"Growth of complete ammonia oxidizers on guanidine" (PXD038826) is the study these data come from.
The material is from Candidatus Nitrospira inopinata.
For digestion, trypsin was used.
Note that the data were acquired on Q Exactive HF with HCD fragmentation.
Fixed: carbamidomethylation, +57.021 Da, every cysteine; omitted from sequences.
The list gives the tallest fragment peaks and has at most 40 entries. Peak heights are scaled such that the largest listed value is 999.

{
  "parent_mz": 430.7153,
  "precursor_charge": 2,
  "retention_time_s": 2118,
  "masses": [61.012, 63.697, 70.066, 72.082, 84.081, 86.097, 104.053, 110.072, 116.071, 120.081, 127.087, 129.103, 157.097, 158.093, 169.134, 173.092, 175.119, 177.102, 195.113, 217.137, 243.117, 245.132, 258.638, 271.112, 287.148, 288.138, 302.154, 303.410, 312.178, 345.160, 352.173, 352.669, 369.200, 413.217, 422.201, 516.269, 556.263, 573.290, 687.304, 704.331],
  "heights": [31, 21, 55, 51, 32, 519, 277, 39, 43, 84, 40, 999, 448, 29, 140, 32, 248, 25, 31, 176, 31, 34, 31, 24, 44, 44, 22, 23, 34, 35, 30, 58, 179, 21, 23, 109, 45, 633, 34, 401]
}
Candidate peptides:
1) (+43.01)-IMGFGHR	fair, 75%
2) (+43.01)-LMGFGHR	speculative, 5%
Identified fragments for the leading candidate:
86.097 → imm(L/I)
104.053 → imm(M)
110.072 → imm(H)
120.081 → imm(F)
129.103 → a1
157.097 → b1
158.093 → y1-17
175.119 → y1
258.638 → y4(2+)
287.148 → y5(2+)
288.138 → b2
312.178 → y2
345.160 → b3
352.173 → y3-17
352.669 → y6(2+)
369.200 → y3
422.201 → parent-17(2+)
516.269 → y4
556.263 → y5-17
573.290 → y5
687.304 → y6-17
704.331 → y6